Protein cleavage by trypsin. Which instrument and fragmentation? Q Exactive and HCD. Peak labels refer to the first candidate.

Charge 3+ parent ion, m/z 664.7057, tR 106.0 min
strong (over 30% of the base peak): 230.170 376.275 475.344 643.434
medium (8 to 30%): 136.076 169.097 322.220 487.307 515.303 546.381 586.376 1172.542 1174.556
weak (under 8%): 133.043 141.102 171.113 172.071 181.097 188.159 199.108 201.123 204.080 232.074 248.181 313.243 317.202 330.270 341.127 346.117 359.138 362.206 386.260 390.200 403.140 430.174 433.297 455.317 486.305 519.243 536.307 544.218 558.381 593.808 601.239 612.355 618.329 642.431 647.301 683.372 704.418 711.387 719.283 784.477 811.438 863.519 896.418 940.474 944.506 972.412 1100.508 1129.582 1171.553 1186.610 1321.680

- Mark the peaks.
  133.04: imm(C(cam))
136.08: imm(Y)
141.10: int(PA-CO)
169.10: int(PA)
171.11: int(AV)
172.07: int(NG)
181.10: int(PT-H2O)
199.11: int(PT)
201.12: a2
204.08: int(C[+57.0215]A-CO)
230.17: cleaved tag
232.07: int(C[+57.0215]A)
322.22: y4++
341.13: int(PTC[+57.0215]-H2O)
346.12: int(C[+57.0215]AN)
359.14: int(PTC[+57.0215])
376.28: y1
403.14: int(C[+57.0215]ANG)
430.17: int(PTC[+57.0215]A)
455.32: int(K[+229.1629]P)
475.34: y2
487.31: int(EK[+229.1629])
544.22: int(PTC[+57.0215]AN)
546.38: y3
558.38: a3
586.38: b3
593.81: b9++
601.24: int(PTC[+57.0215]ANG)
643.43: y4
784.48: b5
863.52: y6
944.51: b6
1129.58: b8
1186.61: b9

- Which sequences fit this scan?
    VEK[+229.1629]PTC[+57.0215]ANGYPAVK[+229.1629] - 0.99

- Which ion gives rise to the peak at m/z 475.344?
  That peak, m/z 475.344, is y2: the last 2 residues (VK), charge 1+.

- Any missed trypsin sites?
  None present.

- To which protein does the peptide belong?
  Mucin-5AC (MUC5AC, P98088), residues 4891 to 4904.

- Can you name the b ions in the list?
  b3, b5, b6, b8 and b9.